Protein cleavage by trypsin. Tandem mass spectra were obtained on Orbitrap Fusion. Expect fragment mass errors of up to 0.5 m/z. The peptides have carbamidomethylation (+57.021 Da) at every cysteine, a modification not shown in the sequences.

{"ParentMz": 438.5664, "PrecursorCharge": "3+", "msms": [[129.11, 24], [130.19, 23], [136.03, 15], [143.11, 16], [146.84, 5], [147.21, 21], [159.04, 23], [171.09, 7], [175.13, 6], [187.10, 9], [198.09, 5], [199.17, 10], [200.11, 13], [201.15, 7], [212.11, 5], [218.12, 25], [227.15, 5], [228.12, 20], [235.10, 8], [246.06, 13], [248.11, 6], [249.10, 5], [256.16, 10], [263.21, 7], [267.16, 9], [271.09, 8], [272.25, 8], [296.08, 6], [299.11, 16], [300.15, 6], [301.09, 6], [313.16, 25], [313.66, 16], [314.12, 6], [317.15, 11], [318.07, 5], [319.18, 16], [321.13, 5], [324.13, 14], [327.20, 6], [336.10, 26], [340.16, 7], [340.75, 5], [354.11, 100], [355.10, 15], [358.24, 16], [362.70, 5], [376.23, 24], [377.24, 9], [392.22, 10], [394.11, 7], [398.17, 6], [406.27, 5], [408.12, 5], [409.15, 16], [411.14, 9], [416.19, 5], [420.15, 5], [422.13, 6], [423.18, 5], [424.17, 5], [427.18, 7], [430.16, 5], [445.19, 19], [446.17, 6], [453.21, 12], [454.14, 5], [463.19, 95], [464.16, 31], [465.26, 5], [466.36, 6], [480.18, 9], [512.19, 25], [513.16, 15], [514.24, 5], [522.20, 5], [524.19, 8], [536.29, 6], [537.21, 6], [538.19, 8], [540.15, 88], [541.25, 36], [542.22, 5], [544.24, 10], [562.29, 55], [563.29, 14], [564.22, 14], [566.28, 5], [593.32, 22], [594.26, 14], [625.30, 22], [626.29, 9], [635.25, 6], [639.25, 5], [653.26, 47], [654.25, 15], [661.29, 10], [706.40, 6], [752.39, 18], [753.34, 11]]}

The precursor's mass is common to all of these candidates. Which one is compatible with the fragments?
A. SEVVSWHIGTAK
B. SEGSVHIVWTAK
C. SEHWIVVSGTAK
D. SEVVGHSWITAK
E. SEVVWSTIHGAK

SEHWIVVSGTAK, option C. Matched fragment ions of the b and y series: 7 for A, 4 for B, 13 for C, 4 for D and 5 for E.

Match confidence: near certain
Annotated peaks:
mz,ion
129.11,y1-H2O
147.21,y1
159.04,immonium W
200.11,y2-H2O
218.12,y2
319.18,y3
336.10,b3-H2O
354.11,b3
355.10,b3 M+1
376.23,y4
445.19,y5-H2O
463.19,y5
464.16,y5 M+1
512.19,a4
522.20,b4-H2O
540.15,b4
541.25,b4 M+1
562.29,y6
563.29,y6 M+1
625.30,a5
635.25,b5-H2O
653.26,b5
654.25,b5 M+1
661.29,y7
752.39,b6
753.34,b6 M+1